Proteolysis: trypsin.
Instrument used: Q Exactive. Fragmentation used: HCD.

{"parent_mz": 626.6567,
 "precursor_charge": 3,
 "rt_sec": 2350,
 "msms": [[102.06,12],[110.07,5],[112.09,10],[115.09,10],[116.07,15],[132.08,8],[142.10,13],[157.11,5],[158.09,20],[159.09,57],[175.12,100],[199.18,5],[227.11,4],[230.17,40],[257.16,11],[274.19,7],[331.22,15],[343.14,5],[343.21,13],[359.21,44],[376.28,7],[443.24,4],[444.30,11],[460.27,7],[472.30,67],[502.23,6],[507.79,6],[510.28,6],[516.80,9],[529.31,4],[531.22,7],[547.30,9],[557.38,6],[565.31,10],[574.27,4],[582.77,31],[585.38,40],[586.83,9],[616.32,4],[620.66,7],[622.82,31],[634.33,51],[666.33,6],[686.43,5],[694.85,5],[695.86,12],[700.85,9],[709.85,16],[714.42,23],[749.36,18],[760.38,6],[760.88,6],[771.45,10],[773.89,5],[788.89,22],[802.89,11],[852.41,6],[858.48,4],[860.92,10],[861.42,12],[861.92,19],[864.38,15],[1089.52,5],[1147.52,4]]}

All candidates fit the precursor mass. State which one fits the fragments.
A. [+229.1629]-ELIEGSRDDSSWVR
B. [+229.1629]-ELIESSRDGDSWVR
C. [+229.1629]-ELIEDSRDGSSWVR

(A)
The matched b and y ions number 21 for A, 14 for B and 16 for C.

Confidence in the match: secure
Labelled peaks: 175.12 y1+, 472.30 b2+, 159.09 imm(W), 634.33 y5+, 359.21 b1+, 585.38 b3+, 230.17 whole tag, 582.77 y10++, 622.82 b9++, 714.42 b4+, 158.09 y1-NH3+, 749.36 y6+, 709.85 b11++, 331.22 a1+, 864.38 y7+, 102.06 imm(E), 257.16 y2-NH3+, 444.30 a2+, 802.89 b12++, 771.45 b5+, 565.31 b8++, 112.09 imm(R-NH3), 547.30 y4+, 700.85 b11-H2O++, 620.66 prec-H2O+++, 274.19 y2+, 460.27 y3+, 557.38 a3+, 502.23 y8-NH3++, 507.79 b7++, 666.33 b10++, 760.88 y13++ iso1, 760.38 y13++, 157.11 y1-H2O+, 686.43 a4+, 443.24 y3-NH3+, 1147.52 y10-NH3+, 858.48 b6+, 616.32 y5-H2O+